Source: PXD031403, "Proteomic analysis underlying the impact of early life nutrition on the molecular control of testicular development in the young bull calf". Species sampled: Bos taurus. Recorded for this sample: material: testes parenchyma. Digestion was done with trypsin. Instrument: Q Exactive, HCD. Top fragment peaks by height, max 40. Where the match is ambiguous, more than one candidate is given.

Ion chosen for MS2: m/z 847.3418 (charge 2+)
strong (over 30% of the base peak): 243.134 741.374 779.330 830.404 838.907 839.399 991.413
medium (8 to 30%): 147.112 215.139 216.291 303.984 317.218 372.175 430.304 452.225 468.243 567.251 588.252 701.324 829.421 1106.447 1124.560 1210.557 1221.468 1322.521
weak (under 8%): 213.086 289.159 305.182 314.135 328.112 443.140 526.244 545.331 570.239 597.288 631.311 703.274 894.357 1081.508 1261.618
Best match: LEETDDPDPDDYGGR
Confidence: near certain, 99%
Precursor error: -3.6 ppm
Explained intensity: 42%
Backbone bonds with an ion: 10 of 14
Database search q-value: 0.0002
Organism: Bos taurus
Order taken from the database: L1-E2, P9-D10, G13-R15
Marked peaks: a2 = 215.139; b2 = 243.134; y3 = 289.159; int DDP = 328.112; b3 = 372.175; int DDPD = 443.140; y4 = 452.225; y5 = 567.251; b5-H2O = 570.239; b5 = 588.252; b6 = 703.274; y7 = 779.330; y8 = 894.357; y9 = 991.413; y10 = 1106.447; y11 = 1221.468; y12 = 1322.521
Probably mixed in: QGTFHSQQALEYGTK (2+), giving y1 = 147.112; y3 = 305.182; y4 = 468.243; y5 = 597.288; y10 = 1124.560; y11 = 1261.618